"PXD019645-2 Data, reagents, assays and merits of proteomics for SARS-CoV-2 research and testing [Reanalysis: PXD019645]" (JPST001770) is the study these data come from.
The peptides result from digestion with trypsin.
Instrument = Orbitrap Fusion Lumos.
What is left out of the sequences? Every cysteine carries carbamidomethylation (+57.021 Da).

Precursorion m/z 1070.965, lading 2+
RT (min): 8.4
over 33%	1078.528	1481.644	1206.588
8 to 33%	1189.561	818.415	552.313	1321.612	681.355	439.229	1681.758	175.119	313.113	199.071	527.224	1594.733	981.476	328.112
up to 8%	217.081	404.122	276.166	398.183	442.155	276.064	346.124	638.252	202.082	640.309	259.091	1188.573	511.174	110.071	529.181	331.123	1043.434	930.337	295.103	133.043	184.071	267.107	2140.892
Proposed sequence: GGSEESLCDQPYHEIYTR - confident, 99%
Modified residues: only the fixed ones
Matched intensity: 94%
Cleavages seen: 15 of 17
Precursor neutral mass: 2139.915 Da
Residues whose order the peaks leave open: G1-S3
Interpreted peaks:
110.07 → immonium H
133.04 → immonium C(cam)
175.12 → y1
184.07 → b3-H2O
199.07 → int SE-H2O
202.08 → b3
217.08 → int SE
259.09 → int EE
267.11 → int HE
276.06 → int CD
276.17 → y2
313.11 → b4-H2O
328.11 → int SEE-H2O
331.12 → b4
346.12 → int SEE
398.18 → int PYH
404.12 → int CDQ
439.23 → y3
442.16 → b5-H2O
527.22 → int PYHE
552.31 → y4
640.31 → int PYHEI
681.36 → y5
818.42 → y6
981.48 → y7
1078.53 → y8
1188.57 → y9-H2O
1189.56 → y9-NH3
1206.59 → y9
1321.61 → y10
1481.64 → y11
1594.73 → y12
1681.76 → y13